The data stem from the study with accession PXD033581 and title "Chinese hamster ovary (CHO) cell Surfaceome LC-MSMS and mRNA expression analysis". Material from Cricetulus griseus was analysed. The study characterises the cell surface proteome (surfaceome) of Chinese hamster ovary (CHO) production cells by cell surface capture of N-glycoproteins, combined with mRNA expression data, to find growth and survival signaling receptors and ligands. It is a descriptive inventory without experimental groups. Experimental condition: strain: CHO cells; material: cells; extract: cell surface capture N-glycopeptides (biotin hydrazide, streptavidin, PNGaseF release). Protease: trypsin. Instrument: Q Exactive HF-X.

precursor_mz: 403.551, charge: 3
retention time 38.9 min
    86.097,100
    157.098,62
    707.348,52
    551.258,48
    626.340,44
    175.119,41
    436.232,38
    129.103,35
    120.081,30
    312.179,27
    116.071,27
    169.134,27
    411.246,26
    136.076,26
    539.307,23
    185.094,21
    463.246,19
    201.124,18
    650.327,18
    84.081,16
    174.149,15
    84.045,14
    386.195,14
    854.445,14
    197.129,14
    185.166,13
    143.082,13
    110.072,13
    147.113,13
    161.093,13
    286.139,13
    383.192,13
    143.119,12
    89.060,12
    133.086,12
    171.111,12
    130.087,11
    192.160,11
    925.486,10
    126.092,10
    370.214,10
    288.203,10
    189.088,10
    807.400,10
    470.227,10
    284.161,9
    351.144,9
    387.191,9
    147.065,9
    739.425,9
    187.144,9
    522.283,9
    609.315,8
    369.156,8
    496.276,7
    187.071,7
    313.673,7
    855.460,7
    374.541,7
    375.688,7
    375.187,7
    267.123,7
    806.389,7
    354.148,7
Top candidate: SPVAN(+0.98)LSQVHR
Confidence in the match: 99%
Close rivals: none found
Modified residues: deamidation on N5 | Elemental formula: C51H85N17O17 | Order taken from the database: none
Annotated peaks:
imm. Q-NH3 84.045
imm. L/I 86.097
imm. H 110.072
a2 157.098
PV-CO internal 169.134
y1 175.119
b2 185.094
AN(+0.98) internal 187.071
PV internal 197.129
LS internal 201.124
b3 284.161
VAN(+0.98) internal 286.139
y2 312.179
y5++ 313.673
y6++ 370.214
y10+++ 374.541
PVAN(+0.98) internal 383.192
AN(+0.98)LS internal 387.191
y3 411.246
y8++ 463.246
b5 470.227
PVAN(+0.98)L internal 496.276
y4-NH3 522.283
y4 539.307
y5-NH3 609.315
y5 626.340
y6 739.425
y7 854.445
y8 925.486